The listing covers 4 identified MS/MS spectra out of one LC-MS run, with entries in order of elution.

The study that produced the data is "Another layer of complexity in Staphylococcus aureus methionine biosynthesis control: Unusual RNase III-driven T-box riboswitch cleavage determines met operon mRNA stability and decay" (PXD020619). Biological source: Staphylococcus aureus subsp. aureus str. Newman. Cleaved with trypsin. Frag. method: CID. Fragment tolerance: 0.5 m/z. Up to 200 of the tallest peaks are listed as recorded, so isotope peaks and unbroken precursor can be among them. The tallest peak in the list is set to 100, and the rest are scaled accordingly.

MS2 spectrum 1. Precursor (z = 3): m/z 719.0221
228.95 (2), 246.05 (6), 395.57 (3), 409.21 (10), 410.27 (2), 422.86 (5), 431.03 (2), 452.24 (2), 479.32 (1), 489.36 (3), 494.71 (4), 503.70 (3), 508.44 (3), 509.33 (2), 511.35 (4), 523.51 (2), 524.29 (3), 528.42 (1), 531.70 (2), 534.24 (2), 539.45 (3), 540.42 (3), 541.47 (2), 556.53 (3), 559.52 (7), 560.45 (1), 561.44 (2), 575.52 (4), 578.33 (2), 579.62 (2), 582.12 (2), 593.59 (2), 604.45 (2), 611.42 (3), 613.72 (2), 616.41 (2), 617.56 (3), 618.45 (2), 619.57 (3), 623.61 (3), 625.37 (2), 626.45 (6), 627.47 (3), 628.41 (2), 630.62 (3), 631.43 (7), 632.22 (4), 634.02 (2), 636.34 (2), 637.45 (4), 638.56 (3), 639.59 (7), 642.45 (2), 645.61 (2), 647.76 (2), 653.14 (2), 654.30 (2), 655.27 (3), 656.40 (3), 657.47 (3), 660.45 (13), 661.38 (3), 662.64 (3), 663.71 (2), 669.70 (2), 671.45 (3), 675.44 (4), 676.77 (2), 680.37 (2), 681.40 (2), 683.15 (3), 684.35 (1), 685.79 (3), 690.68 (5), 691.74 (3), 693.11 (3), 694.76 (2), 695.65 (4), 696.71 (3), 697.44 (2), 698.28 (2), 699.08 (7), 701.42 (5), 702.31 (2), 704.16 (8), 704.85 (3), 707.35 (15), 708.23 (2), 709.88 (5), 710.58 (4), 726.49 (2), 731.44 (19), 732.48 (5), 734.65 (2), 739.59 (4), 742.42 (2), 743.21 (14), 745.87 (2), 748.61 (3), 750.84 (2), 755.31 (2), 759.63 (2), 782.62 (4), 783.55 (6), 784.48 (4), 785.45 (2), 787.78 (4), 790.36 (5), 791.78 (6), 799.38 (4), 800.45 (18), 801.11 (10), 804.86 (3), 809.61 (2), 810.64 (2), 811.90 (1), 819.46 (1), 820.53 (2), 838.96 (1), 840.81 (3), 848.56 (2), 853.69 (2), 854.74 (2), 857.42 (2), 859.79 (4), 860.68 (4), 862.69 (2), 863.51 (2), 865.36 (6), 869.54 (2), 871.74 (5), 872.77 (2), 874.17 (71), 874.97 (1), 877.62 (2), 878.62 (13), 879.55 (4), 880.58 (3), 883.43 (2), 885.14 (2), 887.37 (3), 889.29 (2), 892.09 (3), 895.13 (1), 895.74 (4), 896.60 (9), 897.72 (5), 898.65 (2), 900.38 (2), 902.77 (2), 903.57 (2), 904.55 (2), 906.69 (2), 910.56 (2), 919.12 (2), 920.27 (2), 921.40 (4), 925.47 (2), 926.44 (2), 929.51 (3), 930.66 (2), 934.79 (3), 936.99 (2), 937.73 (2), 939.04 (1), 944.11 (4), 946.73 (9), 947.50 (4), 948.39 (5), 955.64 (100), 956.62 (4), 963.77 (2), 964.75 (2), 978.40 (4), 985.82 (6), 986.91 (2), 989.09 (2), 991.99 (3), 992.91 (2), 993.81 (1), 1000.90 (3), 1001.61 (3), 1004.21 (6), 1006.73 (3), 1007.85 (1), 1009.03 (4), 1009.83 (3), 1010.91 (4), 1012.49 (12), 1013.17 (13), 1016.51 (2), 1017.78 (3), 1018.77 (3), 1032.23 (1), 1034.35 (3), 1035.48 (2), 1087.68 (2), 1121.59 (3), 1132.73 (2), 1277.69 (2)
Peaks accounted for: 660.45 y(5), 731.44 y(6) +A, 878.62 y(7) +F, 1121.59 y(9) +DQ, 743.21 y(12)++ +NK[+8.0142]I, 800.45 y(13)++ +D, 874.17 y(14)++ +F, 955.64 y(15)++ +Y, 1012.49 y(16)++ +N, 246.05 b(2) +MN, 409.21 b(3) +Y, 921.40 b(7), 1277.69 b(10) +IDQ, 946.73 y(15)-H2O++, 704.16 b(11)-H2O++, 410.27 b(3) isotope, 661.38 y(5) isotope, 732.48 y(6) isotope, 879.55 y(7) isotope
Assignment: MNYFDNK[+8.0142]IDQFATYLQK[+8.0142] (confident, 99%)
Chemical formula: C86[13C]12H143N19[15N]4O29S; Theoretical neutral mass: 2154.0427 Da; Mass error: +0.8 ppm; Share of listed intensity explained: 37%; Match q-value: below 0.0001; Source protein: Accessory gene regulator protein B (agrB, A6QIN3); Order not shown by the fragments: N6-K7, D9-Q10, T13-K17

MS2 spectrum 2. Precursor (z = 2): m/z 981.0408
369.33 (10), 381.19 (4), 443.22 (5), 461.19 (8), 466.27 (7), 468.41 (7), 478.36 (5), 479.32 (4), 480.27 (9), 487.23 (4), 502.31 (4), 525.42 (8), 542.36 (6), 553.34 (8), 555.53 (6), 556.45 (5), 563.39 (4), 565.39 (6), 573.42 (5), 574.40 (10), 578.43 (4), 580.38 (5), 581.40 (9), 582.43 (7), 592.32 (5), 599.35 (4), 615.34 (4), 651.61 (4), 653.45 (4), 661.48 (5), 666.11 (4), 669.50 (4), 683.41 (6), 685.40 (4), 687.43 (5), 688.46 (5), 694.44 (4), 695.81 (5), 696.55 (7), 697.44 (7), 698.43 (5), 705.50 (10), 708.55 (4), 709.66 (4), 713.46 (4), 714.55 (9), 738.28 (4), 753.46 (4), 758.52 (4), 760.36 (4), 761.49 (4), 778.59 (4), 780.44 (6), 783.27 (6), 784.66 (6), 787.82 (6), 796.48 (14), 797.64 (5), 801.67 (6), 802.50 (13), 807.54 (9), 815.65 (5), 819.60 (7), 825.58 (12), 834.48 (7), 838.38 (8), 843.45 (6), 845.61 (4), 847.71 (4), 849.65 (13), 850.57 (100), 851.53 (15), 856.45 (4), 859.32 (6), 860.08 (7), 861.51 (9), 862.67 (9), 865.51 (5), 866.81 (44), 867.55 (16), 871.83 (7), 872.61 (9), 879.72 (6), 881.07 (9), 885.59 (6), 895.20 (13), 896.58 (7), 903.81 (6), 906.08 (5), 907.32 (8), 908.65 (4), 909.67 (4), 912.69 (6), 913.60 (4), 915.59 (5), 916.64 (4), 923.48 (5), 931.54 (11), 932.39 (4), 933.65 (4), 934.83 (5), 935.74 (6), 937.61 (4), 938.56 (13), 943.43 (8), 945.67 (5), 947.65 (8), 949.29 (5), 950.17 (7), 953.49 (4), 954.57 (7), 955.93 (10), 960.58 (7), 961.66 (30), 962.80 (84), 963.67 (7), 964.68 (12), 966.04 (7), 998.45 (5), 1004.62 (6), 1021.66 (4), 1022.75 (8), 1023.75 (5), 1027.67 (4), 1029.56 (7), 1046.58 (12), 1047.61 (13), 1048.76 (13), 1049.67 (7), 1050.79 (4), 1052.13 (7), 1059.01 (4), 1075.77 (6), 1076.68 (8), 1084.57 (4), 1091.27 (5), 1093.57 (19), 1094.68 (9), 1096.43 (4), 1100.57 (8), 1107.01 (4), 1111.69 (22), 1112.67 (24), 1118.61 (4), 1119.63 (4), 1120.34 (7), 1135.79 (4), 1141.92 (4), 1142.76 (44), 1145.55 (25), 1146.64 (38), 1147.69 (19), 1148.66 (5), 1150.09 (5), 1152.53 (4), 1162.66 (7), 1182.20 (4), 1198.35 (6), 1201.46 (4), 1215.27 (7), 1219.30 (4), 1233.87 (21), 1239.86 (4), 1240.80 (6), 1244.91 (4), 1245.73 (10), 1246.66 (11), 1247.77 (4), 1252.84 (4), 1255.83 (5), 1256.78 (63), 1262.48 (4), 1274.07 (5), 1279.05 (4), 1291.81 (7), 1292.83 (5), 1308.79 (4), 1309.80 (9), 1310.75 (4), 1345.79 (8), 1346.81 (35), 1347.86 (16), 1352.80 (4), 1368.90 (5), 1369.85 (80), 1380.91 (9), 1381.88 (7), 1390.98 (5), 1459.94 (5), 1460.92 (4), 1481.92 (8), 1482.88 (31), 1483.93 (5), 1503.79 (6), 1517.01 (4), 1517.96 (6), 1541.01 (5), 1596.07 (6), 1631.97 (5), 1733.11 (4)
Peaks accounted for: 369.33 y(3) +TIK[+8.0142], 468.41 y(4) +V, 581.40 y(5) +I, 696.55 y(6) +D, 753.46 y(7) +G, 850.57 y(8) +P, 1142.76 y(10) +YE, 1256.78 y(11) +N, 1369.85 y(12) +L, 1482.88 y(13) +I, 705.50 b(6), 819.60 b(7) +N, 1111.69 b(9) +YE, 1380.91 b(12) +PGD, 961.66 y(9)-H2O, 461.19 b(4)-H2O, 574.40 b(5)-H2O, 802.50 b(7)-NH3, 964.68 b(8)-H2O, 1093.57 b(9)-H2O, 851.53 y(8) isotope, 1381.88 b(12) isotope, 1483.93 y(13) isotope
Assignment: YITTILNYEPGDIVTIK[+8.0142] (confident, 99%)
Chemical formula: C85[13C]6H145N17[15N]2O28; Theoretical neutral mass: 1960.0648 Da; Mass error: +1.1 ppm; Share of listed intensity explained: 29%; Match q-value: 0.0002; Source protein: Manganese transport regulator (feoA, A0A0H3K6K5); Order not shown by the fragments: Y1-T4, Y8-E9, T15-K17

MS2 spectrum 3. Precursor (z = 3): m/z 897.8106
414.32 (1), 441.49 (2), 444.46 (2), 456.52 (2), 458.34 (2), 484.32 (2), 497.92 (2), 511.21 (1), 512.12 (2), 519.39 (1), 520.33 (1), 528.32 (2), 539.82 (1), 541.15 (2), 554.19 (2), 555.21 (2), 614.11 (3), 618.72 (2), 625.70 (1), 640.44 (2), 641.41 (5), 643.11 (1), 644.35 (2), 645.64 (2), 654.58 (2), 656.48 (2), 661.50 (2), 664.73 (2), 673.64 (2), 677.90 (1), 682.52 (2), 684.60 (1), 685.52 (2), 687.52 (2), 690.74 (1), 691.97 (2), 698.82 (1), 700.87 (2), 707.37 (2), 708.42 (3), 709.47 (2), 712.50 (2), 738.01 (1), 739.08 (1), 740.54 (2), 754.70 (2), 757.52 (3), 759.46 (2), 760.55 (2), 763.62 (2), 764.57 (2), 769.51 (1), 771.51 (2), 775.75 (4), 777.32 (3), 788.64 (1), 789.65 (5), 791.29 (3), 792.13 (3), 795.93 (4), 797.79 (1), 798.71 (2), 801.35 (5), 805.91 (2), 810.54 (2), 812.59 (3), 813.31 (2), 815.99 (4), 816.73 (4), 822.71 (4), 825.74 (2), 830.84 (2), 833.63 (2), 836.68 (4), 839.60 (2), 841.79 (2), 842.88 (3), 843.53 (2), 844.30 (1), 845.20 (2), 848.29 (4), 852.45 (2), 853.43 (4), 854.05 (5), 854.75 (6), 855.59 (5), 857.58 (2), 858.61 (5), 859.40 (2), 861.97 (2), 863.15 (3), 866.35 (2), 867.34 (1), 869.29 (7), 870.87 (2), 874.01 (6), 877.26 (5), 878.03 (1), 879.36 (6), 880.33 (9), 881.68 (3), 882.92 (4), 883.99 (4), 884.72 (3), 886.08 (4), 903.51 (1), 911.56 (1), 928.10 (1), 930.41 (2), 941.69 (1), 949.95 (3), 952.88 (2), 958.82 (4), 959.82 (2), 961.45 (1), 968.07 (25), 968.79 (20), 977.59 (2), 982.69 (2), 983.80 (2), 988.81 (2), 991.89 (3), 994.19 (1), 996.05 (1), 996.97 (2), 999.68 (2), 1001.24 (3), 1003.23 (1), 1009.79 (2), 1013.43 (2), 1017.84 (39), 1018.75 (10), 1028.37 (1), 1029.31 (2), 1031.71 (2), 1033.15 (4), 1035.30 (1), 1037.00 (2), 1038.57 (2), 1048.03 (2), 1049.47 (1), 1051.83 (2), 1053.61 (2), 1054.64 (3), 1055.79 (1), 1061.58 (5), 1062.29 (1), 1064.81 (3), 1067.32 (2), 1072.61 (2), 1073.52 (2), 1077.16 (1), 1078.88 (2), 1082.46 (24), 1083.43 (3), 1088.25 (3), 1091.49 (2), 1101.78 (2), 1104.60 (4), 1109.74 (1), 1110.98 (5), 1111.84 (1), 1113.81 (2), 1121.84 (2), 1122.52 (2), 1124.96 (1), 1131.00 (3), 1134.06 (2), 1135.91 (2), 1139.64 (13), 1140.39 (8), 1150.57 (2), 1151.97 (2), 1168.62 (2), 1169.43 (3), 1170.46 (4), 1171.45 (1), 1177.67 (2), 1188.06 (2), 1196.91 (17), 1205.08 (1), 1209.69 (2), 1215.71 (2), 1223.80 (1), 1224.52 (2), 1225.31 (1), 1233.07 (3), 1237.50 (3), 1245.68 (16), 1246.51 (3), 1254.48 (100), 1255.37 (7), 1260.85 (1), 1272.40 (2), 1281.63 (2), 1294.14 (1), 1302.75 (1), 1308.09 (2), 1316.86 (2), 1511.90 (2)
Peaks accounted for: 858.61 y(7), 968.07 y(16)++, 1017.84 y(17)++ +V, 1082.46 y(18)++ +E, 1139.64 y(19)++ +D, 1196.91 y(20)++ +N, 1254.48 y(21)++ +D
Assignment: AIDNDEVEVEFFGTMK[+8.0142]PFILK[+8.0142]PK[+8.0142] (confident, 99%)
Chemical formula: C106[13C]18H191N21[15N]6O36S; Theoretical neutral mass: 2690.4092 Da; Mass error: +0.3 ppm; Share of listed intensity explained: 31%; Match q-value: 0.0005; Order not shown by the fragments: A1-I2, E8-K16, P17-K23

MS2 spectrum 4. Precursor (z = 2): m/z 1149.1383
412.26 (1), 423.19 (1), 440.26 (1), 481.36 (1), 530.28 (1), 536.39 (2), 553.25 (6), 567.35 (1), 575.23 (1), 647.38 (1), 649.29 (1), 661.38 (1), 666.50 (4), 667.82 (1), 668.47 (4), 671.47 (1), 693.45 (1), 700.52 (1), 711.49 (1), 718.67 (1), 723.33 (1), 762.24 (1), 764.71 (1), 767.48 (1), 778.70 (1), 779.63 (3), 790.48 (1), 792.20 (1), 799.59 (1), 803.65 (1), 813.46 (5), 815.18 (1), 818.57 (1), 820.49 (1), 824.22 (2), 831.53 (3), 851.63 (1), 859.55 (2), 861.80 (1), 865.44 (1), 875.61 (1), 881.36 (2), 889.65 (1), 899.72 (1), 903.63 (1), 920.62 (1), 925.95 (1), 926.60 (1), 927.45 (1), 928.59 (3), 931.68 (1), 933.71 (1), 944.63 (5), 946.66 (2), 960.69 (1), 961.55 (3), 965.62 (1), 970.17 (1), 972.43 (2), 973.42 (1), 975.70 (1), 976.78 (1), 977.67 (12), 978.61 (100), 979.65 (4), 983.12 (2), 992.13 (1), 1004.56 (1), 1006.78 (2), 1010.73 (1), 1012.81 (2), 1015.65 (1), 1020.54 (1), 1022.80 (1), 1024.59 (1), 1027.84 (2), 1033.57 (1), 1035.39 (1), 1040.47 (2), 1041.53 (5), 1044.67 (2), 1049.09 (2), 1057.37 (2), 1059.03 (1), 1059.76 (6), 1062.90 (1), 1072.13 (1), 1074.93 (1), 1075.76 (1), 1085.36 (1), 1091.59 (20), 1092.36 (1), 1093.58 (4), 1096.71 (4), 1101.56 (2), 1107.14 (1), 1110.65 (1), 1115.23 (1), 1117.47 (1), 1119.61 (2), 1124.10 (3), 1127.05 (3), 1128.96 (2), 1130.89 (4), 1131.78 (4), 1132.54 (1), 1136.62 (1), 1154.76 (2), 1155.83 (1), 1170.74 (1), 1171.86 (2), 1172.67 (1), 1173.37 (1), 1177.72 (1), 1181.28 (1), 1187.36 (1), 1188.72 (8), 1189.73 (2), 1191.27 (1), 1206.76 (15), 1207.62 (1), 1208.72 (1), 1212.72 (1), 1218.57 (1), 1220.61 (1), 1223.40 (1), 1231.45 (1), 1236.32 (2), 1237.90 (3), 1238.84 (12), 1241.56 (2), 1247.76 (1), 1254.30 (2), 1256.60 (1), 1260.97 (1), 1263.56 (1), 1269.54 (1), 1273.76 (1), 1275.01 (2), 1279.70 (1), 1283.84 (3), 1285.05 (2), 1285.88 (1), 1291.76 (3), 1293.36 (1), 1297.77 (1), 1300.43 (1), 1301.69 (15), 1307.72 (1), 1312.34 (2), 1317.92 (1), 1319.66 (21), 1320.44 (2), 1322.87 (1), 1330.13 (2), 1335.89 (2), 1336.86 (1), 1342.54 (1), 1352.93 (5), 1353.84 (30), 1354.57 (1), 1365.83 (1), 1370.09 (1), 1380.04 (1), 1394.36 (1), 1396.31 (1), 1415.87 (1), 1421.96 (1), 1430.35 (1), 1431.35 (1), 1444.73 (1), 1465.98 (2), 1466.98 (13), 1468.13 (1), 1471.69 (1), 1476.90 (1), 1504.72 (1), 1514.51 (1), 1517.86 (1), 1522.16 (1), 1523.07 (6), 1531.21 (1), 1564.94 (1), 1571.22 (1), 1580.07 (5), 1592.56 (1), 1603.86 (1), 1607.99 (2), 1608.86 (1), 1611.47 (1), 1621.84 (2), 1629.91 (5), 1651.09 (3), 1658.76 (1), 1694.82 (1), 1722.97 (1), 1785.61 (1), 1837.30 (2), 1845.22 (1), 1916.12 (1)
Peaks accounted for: 668.47 y(6), 978.61 y(9) +PNV, 1091.59 y(10) +I, 1238.84 y(11) +F, 1353.84 y(12) +D, 1466.98 y(13) +I, 1580.07 y(14) +L, 1651.09 y(15) +A, 831.53 b(8), 944.63 b(9) +I, 1059.76 b(10) +D, 1206.76 b(11) +F, 1319.66 b(12) +I, 1629.91 b(15) +PNV, 961.55 y(9)-NH3, 813.46 b(8)-H2O, 1041.53 b(10)-H2O, 1188.72 b(11)-H2O, 1301.69 b(12)-H2O, 1291.76 a(12), 979.65 y(9) isotope, 1189.73 b(11)-H2O isotope, 1207.62 b(11) isotope, 1468.13 y(13) isotope
Assignment: LFSIGEALIDFIPNVTNANLK[+8.0142] (confident, 99%)
Chemical formula: C100[13C]6H169N23[15N]2O31; Theoretical neutral mass: 2296.2558 Da; Mass error: +2.7 ppm; Share of listed intensity explained: 53%; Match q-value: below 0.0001; Source protein: Uncharacterized protein (NWMN_1947, A0A0H3K9I5); Order not shown by the fragments: L1-E6, P13-V15, T16-K21